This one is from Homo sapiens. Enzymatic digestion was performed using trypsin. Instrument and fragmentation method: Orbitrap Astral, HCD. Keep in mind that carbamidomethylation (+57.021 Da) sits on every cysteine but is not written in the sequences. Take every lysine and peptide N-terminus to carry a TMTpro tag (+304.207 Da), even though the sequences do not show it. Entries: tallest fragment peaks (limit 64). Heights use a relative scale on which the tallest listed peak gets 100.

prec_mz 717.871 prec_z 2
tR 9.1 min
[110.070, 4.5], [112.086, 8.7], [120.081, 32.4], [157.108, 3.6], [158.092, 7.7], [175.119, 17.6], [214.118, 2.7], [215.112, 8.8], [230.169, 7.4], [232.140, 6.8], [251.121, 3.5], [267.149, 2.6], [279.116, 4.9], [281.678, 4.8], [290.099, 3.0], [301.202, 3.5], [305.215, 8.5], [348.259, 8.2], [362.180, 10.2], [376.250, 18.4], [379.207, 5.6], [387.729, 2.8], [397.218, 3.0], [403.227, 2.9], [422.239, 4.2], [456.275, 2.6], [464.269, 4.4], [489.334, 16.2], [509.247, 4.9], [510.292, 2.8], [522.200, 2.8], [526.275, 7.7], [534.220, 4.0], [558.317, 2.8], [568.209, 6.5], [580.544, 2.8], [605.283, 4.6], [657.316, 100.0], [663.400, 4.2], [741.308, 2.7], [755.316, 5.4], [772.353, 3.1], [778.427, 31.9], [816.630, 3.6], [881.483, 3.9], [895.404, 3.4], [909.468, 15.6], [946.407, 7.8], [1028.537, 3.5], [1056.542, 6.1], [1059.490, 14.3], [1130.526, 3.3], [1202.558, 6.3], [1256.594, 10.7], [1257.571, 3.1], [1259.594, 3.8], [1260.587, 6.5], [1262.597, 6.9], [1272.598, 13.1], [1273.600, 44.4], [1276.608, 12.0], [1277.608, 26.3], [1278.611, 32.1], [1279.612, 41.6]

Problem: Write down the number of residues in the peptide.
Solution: The peptide is 10 residues long.

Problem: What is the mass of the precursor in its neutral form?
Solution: In daltons, 1433.727, from (m/z − 1.00728) × 2.

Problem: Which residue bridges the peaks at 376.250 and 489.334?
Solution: That is a gap of 113.084, so it matches leucine or isoleucine (L/I) (residue mass 113.084).

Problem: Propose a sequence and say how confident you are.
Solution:
- AISSDMFFGR (0.99)

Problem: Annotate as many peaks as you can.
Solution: y1+ (175.119); y2+ (232.140); y3+ (379.207); y4+ (526.275); y5+ (657.316); y6+ (772.353); y8+ (946.407); y9+ (1059.490); b1+ (376.250); b2+ (489.334); b4+ (663.400); b5+ (778.427); b6+ (909.468); b7+ (1056.542); y1-H2O+ (157.108); y1-NH3+ (158.092); y2-NH3+ (215.112); y3-NH3+ (362.180); y4-NH3+ (509.247); y6-NH3+ (755.316); a1+ (348.259); a7+ (1028.537); int MF-CO (251.121); int MF (279.116); int SSD (290.099); R-NH3 immonium (112.086); F immonium (120.081); whole tag (305.215)

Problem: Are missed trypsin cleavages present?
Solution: No.

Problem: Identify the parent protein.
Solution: ADP-ribosylation factor GTPase-activating protein 2 (ARFGAP2, Q8N6H7), residues 430 to 439.